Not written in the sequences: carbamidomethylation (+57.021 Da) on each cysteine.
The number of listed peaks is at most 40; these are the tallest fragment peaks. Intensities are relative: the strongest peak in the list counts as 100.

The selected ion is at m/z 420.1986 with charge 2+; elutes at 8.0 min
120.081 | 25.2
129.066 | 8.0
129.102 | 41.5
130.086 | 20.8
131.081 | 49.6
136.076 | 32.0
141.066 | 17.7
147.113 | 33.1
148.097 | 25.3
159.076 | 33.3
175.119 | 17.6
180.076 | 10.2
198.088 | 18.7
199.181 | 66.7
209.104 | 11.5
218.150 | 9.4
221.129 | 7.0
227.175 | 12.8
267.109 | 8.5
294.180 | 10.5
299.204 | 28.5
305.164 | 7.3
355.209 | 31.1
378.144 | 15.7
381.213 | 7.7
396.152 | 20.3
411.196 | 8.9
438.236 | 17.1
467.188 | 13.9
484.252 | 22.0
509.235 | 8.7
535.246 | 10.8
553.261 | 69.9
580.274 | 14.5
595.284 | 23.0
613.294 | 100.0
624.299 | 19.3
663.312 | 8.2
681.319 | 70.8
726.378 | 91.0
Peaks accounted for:
147.113 y1 +K
355.209 y3 +AH
484.252 y4 +E
613.294 y5 +E
129.102 y1-H2O
130.086 y1-NH3
595.284 y5-H2O
411.196 precursor-H2O^2
467.188 internal EEAH
Proposed sequence: EPEEAHK
Estimated confidence: 95%
Formula: C35H54N10O14
Theoretical neutral mass: 838.3821 Da
Precursor mass error: +0.7 ppm
Protein's organism: Homo sapiens
Precursor neutral mass: 838.383 Da
Residues whose order the peaks leave open: E1-P2, A5-H6

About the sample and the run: Sample origin: Homo sapiens. Sample details: material: laser-microdissected glomeruli (FFPE kidney biopsy). Proteins were subjected to digestion with trypsin.